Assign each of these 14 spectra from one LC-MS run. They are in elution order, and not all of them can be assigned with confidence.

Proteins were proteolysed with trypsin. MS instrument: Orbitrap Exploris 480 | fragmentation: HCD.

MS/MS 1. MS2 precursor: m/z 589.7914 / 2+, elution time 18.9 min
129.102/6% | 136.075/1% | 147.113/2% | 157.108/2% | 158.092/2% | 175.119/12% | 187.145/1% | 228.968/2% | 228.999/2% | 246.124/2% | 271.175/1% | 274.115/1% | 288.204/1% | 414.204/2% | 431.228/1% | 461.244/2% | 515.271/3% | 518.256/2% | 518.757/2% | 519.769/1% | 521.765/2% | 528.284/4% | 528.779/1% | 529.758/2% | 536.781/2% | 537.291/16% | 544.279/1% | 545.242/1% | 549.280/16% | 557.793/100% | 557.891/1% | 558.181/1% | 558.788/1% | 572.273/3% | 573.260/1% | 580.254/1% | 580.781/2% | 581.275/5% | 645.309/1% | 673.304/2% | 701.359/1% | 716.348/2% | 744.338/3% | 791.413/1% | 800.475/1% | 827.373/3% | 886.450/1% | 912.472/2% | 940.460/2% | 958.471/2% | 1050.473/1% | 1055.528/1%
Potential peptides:
* RQEMQAM(+15.99)IR: 0.90
PTMs: oxidation on M7
Precursor error: -1.1 ppm
Measured neutral mass: 1177.568 Da
What each peak is: 175.119 is y1, 288.204 is y2, 414.204 is b3, 545.242 is b4, 673.304 is b5, 744.338 is b6, 157.108 is y1-H2O, 158.092 is y1-NH3, 271.175 is y2-NH3, 958.471 is y8-CH4SO, 827.373 is b7-CH4SO, 940.460 is b8-CH4SO, 645.309 is a5, 716.348 is a6, 580.781 is p-H2O^2+, 581.275 is p-NH3^2+

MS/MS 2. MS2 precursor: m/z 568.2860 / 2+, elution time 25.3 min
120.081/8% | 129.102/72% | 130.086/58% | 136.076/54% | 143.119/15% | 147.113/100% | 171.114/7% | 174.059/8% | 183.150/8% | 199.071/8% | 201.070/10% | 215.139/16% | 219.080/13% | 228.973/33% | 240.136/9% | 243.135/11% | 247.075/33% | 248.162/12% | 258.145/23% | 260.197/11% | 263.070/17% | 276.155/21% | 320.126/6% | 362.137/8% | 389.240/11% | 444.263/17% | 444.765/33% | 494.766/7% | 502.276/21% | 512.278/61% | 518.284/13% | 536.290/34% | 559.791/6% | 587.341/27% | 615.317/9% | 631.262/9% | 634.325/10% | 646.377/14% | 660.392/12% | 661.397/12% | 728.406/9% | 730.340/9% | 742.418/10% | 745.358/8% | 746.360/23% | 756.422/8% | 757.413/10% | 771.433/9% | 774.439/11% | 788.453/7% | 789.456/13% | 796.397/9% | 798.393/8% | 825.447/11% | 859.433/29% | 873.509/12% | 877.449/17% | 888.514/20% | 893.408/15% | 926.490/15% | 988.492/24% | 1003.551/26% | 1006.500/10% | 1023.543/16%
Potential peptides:
* M(+15.99)DVQKELEK: 0.99
PTMs: oxidation on M1
Precursor error: -1.4 ppm
Measured neutral mass: 1134.557 Da
What each peak is: 147.113 is y1, 276.155 is y2, 389.240 is y3, 518.284 is y4, 646.377 is y5, 774.439 is y6, 873.509 is y7, 494.766 is y8^2+, 263.070 is b2, 362.137 is b3, 129.102 is y1-H2O, 130.086 is y1-NH3, 258.145 is y2-H2O, 756.422 is y6-H2O, 757.413 is y6-NH3, 199.071 is b2-CH4SO, 536.290 is p-CH4SO^2+

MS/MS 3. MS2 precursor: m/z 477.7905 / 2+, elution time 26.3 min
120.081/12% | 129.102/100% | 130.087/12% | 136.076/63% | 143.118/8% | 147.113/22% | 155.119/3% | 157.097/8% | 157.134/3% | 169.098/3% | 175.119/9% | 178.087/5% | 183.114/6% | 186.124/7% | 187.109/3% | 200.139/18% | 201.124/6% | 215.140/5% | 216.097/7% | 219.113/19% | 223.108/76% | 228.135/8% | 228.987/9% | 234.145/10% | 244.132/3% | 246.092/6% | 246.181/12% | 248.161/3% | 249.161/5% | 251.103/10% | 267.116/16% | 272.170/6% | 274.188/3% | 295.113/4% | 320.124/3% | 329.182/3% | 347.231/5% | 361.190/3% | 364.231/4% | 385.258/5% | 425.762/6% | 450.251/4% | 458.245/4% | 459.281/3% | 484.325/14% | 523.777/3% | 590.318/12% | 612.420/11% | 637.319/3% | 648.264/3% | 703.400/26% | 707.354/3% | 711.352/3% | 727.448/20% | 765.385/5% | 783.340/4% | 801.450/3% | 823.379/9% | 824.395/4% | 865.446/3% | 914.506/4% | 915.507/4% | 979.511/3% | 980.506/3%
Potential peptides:
* NLDKVIPR: 0.90
PTMs: none
Precursor error: +0.7 ppm
Measured neutral mass: 953.566 Da
What each peak is: 175.119 is y1, 272.170 is y2, 385.258 is y3, 484.325 is y4, 612.420 is y5, 727.448 is y6, 364.231 is y6^2+, 228.135 is b2, 200.139 is a2

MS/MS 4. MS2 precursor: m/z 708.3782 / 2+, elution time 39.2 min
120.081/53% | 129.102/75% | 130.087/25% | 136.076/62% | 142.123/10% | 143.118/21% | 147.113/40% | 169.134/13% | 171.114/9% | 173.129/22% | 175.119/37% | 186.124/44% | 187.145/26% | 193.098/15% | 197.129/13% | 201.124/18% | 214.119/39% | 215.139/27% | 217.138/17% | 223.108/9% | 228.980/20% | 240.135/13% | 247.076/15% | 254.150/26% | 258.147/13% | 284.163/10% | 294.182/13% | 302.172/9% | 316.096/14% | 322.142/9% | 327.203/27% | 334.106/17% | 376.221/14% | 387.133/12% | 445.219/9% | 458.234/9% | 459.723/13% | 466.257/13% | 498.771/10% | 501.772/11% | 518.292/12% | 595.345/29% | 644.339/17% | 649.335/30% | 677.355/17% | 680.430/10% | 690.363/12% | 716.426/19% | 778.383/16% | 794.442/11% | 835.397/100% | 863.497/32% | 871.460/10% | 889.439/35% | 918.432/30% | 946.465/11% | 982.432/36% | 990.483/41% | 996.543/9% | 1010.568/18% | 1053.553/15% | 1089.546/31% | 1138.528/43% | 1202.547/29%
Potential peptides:
* NVLVTPDSSLSQR: 0.99
PTMs: none
Precursor error: +0.2 ppm
Measured neutral mass: 1414.742 Da
What each peak is: 175.119 is y1, 677.355 is y6, 889.439 is y8, 445.219 is y8^2+, 990.483 is y9, 1089.546 is y10, 214.119 is b2, 327.203 is b3, 186.124 is a2

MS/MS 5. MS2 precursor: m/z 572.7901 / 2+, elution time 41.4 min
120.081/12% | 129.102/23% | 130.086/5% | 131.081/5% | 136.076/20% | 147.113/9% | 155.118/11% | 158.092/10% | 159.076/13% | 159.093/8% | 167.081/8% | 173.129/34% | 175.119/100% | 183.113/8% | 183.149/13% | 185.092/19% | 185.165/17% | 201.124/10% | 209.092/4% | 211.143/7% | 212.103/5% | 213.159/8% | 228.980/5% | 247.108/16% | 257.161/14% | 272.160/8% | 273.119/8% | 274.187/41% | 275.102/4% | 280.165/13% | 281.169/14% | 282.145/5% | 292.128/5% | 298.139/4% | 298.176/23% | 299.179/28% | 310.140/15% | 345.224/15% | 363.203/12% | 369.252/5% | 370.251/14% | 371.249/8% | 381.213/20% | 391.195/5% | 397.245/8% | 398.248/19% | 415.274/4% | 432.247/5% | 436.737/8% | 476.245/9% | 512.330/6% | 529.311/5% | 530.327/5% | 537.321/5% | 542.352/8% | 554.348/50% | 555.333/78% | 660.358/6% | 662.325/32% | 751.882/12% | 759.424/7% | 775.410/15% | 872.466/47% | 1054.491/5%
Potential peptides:
* TGNPLWSDVR: 0.99
PTMs: none
Precursor error: -1.4 ppm
Measured neutral mass: 1143.566 Da
What each peak is: 175.119 is y1, 274.187 is y2, 476.245 is y4, 662.325 is y5, 775.410 is y6, 872.466 is y7, 436.737 is y7^2+, 159.076 is b2, 273.119 is b3, 158.092 is y1-NH3, 257.161 is y2-NH3, 131.081 is a2, 159.093 is immonium W

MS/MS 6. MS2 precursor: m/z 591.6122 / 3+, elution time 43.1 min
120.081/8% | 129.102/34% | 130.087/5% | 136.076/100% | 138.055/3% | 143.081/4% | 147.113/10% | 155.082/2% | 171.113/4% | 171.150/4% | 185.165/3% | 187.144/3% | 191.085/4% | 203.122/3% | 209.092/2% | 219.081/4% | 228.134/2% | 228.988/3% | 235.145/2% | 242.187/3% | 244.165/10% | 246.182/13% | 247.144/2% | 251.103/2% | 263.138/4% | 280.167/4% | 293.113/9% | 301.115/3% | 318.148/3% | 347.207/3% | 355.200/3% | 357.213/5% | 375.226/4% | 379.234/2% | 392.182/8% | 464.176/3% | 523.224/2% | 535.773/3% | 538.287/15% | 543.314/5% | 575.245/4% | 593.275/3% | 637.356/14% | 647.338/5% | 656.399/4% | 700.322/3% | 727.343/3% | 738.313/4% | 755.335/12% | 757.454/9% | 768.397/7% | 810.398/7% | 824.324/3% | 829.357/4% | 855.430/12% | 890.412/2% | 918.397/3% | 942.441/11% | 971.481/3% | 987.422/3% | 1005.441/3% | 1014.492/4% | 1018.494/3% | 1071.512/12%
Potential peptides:
* KYDQGYYSMVYEVK: 0.99
PTMs: none
Precursor error: +1.2 ppm
Measured neutral mass: 1771.815 Da
What each peak is: 147.113 is y1, 246.182 is y2, 375.226 is y3, 538.287 is y4, 637.356 is y5, 768.397 is y6, 855.430 is y7, 1018.494 is y8, 755.335 is b6, 918.397 is b7, 1005.441 is b8, 129.102 is y1-H2O, 130.087 is y1-NH3, 357.213 is y3-H2O, 575.245 is b5-NH3, 738.313 is b6-NH3, 987.422 is b8-H2O, 727.343 is a6, 191.085 is internal SM-CO, 219.081 is internal SM, 235.145 is internal VY-CO, 251.103 is internal YS, 263.138 is internal VY, 293.113 is internal YE, 301.115 is internal DQG, 318.148 is internal SMV, 392.182 is internal VYE, 464.176 is internal YDQG, 523.224 is internal MVYE, 136.076 is immonium Y

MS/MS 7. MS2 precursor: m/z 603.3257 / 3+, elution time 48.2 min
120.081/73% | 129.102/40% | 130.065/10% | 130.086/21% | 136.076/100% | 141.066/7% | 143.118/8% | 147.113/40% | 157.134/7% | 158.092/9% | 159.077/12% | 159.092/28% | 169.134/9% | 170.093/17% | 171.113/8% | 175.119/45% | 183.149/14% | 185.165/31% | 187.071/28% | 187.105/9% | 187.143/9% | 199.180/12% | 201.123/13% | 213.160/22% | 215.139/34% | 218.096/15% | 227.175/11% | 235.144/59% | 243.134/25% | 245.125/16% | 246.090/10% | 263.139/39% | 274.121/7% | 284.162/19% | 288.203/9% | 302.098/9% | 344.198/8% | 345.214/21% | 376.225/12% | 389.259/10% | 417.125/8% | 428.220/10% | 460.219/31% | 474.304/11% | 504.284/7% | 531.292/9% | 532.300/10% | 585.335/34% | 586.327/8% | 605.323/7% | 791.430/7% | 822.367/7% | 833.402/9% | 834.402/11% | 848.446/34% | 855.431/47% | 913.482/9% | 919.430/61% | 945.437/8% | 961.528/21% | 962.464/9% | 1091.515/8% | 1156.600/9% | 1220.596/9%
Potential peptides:
* YVLVISTLPGM(+15.99)EEGKR: 0.90
PTMs: oxidation on M11
Precursor error: +0.2 ppm
Measured neutral mass: 1806.955 Da
What each peak is: 175.119 is y1, 919.430 is y8, 460.219 is y8^2+, 1220.596 is y11, 263.139 is b2, 376.225 is b3, 158.092 is y1-NH3, 855.431 is y8-CH4SO, 428.220 is y8-CH4SO^2+, 1156.600 is y11-CH4SO, 235.144 is a2, 136.076 is immonium Y

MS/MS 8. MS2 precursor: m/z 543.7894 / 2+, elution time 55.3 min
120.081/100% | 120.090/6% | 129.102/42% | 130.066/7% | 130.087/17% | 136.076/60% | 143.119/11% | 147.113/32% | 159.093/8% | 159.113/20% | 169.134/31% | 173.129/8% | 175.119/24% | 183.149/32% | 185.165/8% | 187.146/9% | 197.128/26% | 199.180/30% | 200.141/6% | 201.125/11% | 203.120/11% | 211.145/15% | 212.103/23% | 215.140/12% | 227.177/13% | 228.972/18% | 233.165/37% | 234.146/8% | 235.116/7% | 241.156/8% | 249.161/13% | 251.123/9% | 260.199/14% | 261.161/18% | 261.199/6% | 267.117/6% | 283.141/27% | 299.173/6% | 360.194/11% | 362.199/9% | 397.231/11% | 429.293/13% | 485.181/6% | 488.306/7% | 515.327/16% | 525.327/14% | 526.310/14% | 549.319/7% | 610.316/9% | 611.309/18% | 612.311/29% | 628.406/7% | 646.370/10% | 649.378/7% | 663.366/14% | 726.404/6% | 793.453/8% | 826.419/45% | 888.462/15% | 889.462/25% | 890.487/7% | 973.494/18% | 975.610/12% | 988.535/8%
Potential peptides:
* IFYNFLNR: 0.98
PTMs: none
Precursor error: -1.4 ppm
Measured neutral mass: 1085.564 Da
What each peak is: 175.119 is y1, 549.319 is y4, 663.366 is y5, 826.419 is y6, 973.494 is y7, 261.161 is b2, 233.165 is a2, 120.081 is immonium F, 136.076 is immonium Y

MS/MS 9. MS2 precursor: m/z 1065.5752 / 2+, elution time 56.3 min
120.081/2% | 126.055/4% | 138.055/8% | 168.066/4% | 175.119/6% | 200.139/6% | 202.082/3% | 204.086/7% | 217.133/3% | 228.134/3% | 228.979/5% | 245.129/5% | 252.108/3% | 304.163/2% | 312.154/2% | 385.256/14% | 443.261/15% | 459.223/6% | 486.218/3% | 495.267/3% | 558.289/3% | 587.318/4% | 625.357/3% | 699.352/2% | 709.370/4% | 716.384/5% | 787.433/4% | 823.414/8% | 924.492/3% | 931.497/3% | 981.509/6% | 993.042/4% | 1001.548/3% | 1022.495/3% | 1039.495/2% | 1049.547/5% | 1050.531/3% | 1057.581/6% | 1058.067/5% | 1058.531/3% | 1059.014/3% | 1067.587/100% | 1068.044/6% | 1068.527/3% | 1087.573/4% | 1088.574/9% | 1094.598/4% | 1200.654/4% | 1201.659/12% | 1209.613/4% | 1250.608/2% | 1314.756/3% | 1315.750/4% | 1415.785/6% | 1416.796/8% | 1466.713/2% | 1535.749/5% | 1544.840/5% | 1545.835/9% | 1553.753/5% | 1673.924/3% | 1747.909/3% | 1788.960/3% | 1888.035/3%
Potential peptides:
* FPVDKETILSSQVVSDPLR: 0.90
PTMs: none
Precursor error: -0.5 ppm
Measured neutral mass: 2129.136 Da
What each peak is: 175.119 is y1, 385.256 is y3, 1087.573 is y10, 1200.654 is y11, 245.129 is b2, 459.223 is b4, 587.318 is b5, 217.133 is a2, 120.081 is immonium F

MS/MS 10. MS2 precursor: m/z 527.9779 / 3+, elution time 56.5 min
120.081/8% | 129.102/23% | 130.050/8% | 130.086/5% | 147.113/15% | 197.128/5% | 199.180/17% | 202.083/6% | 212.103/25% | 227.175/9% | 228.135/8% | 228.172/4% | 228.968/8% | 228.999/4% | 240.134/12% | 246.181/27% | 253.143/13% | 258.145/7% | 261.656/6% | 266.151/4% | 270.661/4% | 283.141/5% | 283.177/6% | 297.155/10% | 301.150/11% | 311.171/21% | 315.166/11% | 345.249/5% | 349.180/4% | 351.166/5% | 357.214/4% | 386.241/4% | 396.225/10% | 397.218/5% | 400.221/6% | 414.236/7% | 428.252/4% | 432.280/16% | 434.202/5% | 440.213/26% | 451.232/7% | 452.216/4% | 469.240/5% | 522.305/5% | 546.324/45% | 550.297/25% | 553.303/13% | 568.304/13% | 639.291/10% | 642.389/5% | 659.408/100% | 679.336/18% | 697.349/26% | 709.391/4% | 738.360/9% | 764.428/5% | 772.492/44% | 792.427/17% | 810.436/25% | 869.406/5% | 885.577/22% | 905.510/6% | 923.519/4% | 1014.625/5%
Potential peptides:
* EKPNVELILNSVVK: 0.99
PTMs: none
Precursor error: -1.2 ppm
Measured neutral mass: 1580.912 Da
What each peak is: 147.113 is y1, 246.181 is y2, 345.249 is y3, 432.280 is y4, 546.324 is y5, 659.408 is y6, 772.492 is y7, 885.577 is y8, 1014.625 is y9, 258.145 is b2, 469.240 is b4, 568.304 is b5, 697.349 is b6, 349.180 is b6^2+, 810.436 is b7, 923.519 is b8, 129.102 is y1-H2O, 130.086 is y1-NH3, 228.172 is y2-H2O, 240.134 is b2-H2O, 451.232 is b4-H2O, 452.216 is b4-NH3, 550.297 is b5-H2O, 679.336 is b6-H2O, 792.427 is b7-H2O, 905.510 is b8-H2O, 522.305 is p-NH3^3+, 199.180 is internal LI-CO, 202.083 is internal NS, 212.103 is internal PN, 227.175 is internal LI, 228.135 is internal LN, 283.141 is internal NSV-H2O, 297.155 is internal LNS-H2O, 301.150 is internal NSV, 311.171 is internal PNV, 315.166 is internal LNS, 400.221 is internal NSVV, 414.236 is internal LNSV, 428.252 is internal ILNS, 440.213 is internal PNVE

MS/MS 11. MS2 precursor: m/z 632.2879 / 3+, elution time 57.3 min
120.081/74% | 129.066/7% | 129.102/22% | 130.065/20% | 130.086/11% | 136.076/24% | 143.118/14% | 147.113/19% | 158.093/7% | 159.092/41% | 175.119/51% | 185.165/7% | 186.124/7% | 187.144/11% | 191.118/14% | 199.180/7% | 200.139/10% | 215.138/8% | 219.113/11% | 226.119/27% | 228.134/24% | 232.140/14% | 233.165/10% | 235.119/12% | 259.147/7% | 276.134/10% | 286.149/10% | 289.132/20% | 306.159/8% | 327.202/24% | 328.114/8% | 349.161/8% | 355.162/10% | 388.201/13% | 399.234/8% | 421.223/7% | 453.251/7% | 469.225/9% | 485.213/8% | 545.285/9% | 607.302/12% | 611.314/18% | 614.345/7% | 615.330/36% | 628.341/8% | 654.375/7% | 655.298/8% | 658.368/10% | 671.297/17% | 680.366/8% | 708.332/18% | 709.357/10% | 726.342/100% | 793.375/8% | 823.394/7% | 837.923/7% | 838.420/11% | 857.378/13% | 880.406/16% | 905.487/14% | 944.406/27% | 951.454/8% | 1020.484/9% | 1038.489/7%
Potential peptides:
* ERIPDDPQSWWYM(+15.99)R: 0.85
* ERIPDDPQSWW(+15.99)YMR: 0.10
Localization is not certain.
PTMs: oxidation on M13
Precursor error: -2.6 ppm
Measured neutral mass: 1893.842 Da
What each peak is for the first candidate: 175.119 is y1, 485.213 is y3, 671.297 is y4, 857.378 is y5, 944.406 is y6, 286.149 is b2, 399.234 is b3, 611.314 is b5, 306.159 is b5^2+, 726.342 is b6, 823.394 is b7, 951.454 is b8, 1038.489 is b9, 158.093 is y1-NH3, 607.302 is y4-CH4SO, 793.375 is y5-CH4SO, 880.406 is y6-CH4SO, 191.118 is b3-H2O^2+, 708.332 is b6-H2O, 355.162 is b6-NH3^2+, 1020.484 is b9-H2O, 226.119 is internal PQ, 328.114 is internal PDD, 136.076 is immonium Y, 159.092 is immonium W

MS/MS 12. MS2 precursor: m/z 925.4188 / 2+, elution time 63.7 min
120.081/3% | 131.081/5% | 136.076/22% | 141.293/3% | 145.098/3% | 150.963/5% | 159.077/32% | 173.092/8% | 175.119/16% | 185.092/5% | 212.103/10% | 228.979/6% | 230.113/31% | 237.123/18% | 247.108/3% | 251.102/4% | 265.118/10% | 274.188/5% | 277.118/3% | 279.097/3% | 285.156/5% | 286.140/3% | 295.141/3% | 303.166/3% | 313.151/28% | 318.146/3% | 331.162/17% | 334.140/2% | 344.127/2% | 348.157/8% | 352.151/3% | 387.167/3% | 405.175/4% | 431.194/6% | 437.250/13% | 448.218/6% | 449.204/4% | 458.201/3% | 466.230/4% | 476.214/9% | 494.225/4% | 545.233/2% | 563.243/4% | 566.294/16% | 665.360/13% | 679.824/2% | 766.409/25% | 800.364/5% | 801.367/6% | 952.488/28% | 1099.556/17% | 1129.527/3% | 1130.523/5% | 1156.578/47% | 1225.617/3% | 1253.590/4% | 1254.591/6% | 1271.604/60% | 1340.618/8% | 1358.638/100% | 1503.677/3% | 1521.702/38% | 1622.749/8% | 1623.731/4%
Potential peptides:
* YDSNQITVEPMDYFK: 0.60
Measured neutral mass: 1848.823 Da
What each peak is: 800.364 is y6, 1129.527 is y9, 279.097 is b2, 251.102 is a2, 120.081 is immonium F, 136.076 is immonium Y

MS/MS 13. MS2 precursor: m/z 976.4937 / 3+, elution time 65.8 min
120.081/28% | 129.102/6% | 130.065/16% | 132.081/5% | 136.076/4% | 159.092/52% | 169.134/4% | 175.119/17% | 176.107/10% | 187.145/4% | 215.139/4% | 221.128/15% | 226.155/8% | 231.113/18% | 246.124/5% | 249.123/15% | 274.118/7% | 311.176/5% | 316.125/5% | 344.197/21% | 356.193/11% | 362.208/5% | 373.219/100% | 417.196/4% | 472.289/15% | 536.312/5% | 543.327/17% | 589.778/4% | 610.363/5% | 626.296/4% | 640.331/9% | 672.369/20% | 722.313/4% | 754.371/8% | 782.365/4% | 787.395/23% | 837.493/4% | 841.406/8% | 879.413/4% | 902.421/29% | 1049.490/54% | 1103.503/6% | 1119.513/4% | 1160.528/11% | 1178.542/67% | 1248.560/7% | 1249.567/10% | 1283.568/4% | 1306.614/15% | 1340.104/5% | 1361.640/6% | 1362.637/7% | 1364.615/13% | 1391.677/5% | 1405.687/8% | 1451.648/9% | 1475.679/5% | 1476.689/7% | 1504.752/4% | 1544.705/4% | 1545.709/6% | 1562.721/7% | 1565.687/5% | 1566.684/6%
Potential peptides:
* VSTPVNWEPGKEVVVGAPTTLMEAEMR: 0.90
PTMs: none
Precursor error: +0.8 ppm
Measured neutral mass: 2926.459 Da
What each peak is: 175.119 is y1, 879.413 is y7, 1178.542 is y10, 589.778 is y10^2+, 1249.567 is y11, 1306.614 is y12, 1405.687 is y13, 1504.752 is y14, 417.196 is y3-H2O, 1160.528 is y10-H2O, 1049.490 is b10-H2O, 626.296 is internal PVNWE, 159.092 is immonium W

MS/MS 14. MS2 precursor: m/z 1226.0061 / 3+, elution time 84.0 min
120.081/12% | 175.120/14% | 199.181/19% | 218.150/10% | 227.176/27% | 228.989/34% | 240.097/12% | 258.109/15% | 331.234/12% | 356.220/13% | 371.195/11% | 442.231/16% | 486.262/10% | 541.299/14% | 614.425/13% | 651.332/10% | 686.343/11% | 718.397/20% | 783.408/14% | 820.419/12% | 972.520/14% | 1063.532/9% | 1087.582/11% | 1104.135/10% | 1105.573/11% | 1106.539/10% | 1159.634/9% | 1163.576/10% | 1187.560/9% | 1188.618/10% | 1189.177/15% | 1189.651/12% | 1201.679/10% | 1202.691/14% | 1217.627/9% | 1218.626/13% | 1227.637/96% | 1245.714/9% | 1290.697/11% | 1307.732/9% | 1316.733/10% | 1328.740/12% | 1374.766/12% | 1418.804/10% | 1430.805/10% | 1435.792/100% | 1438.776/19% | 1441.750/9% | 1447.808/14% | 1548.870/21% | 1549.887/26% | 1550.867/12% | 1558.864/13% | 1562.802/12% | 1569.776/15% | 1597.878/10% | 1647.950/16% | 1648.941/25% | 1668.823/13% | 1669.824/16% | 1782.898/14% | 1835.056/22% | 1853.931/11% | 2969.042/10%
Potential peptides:
* ILEQGGNAFDAAIAVSATLSVVIPHTSGLGGDGLLLAK: 0.90
PTMs: none
Precursor error: +2.2 ppm
Measured neutral mass: 3674.996 Da
What each peak is: 218.150 is y2, 331.234 is y3, 614.425 is y6, 1201.679 is y13, 1435.792 is y15, 718.397 is y15^2+, 1548.870 is y16, 1647.950 is y17, 227.176 is b2, 356.220 is b3, 541.299 is b5, 783.408 is b8, 1187.560 is b12, 199.181 is a2, 258.109 is internal DAA, 371.195 is internal LEQ, 120.081 is immonium F, 1202.691 is y13 M+1, 1549.887 is y16 M+1, 1648.941 is y17 M+1